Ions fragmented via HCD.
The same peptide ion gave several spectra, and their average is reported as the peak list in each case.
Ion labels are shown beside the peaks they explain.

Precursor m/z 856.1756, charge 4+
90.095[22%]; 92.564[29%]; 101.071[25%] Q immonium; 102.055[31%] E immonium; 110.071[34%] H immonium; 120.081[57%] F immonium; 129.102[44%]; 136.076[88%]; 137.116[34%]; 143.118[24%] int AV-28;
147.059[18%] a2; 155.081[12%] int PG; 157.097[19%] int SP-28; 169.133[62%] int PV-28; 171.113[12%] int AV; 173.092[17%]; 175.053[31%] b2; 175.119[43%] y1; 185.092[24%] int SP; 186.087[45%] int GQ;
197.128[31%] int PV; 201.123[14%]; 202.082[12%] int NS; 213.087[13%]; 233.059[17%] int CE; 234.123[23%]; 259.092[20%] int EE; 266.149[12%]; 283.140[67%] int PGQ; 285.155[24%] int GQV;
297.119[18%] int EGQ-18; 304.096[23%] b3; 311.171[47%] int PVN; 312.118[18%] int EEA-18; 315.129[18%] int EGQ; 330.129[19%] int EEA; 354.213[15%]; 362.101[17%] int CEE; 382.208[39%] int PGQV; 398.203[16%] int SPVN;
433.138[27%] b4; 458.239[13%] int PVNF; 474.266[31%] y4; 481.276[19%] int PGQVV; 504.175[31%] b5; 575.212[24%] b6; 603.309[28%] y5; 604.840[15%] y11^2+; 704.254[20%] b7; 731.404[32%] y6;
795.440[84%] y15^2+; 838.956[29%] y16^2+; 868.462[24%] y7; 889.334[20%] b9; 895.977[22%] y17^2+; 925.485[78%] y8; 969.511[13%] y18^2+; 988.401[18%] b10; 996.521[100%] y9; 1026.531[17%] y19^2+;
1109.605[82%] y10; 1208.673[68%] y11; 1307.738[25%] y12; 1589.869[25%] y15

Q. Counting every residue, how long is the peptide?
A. 33 residues.

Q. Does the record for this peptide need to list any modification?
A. No modifications to list.

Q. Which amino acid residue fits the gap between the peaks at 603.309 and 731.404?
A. A difference of 128.095 is observed; it matches lysine (K), residue mass 128.095.

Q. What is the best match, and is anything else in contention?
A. ACEEAAEGQVVSPVNFNSPGQVVIAGHKEAVER
Confidence: high
Next best: none

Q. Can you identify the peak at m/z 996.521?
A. The peak at m/z 996.521 is the ion y9, which here means the last 9 residues (AGHKEAVER), charge 1+.

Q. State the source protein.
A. Malonyl CoA-acyl carrier protein transacylase (fabD, P0AAI9), residues 146 to 178.